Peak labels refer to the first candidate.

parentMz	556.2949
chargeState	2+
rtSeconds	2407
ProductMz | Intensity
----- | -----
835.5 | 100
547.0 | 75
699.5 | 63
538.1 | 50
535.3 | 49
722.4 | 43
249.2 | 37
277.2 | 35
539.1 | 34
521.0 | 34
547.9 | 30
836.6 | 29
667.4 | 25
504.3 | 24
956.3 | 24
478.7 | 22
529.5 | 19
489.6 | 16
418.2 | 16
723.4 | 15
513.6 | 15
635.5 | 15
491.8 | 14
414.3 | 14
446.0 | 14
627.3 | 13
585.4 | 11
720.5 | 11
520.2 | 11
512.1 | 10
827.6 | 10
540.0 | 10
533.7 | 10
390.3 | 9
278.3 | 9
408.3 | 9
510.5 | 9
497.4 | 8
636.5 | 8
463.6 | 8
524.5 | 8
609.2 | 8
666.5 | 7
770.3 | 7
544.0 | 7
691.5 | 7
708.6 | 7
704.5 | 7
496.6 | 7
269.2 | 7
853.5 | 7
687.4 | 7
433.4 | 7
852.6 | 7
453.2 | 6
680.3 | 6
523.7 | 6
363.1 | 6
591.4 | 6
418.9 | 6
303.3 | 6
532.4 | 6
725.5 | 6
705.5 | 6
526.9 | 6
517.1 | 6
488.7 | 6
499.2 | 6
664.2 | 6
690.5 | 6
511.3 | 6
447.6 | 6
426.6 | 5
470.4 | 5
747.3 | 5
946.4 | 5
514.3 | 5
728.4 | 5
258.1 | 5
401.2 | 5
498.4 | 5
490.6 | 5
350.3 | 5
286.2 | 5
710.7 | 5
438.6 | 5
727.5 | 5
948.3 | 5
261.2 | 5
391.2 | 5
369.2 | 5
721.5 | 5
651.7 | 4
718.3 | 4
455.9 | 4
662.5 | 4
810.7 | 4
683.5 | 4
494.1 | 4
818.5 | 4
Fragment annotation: 408.3 y3 | 521.0 y4 | 635.5 y5 | 722.4 y6 | 835.5 y7 | 418.2 y7^2 | 277.2 b2 | 390.3 b3 | 591.4 b5 | 504.3 y4-NH3 | 249.2 a2 | 547.0 prec-H2O^2 | 636.5 y5 iso1 | 723.4 y6 iso1 | 836.6 y7 iso1
Best match: YIISNIM(ox)NK (99%)
Elemental formula: C49H82N12O15S; Cleavages seen: 5 of 8; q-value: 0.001; Neutral mass: 1110.575 Da; Order not shown by the fragments: Y1-I2, M7-K9

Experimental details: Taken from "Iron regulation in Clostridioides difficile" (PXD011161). Species: Clostridioides difficile 050-P50-2011. Recorded for this sample: material: cells (cytoplasmic proteome); genotype: wild type; treatment: high iron; dose: 15 µM iron; time: exponential growth phase; medium: Clostridium difficile minimal medium (CDMM). Peptides were generated by digestion with trypsin. Instrument: LTQ Orbitrap Elite; fragmentation: CID. Fragment masses are of low resolution, good to about 0.5 m/z.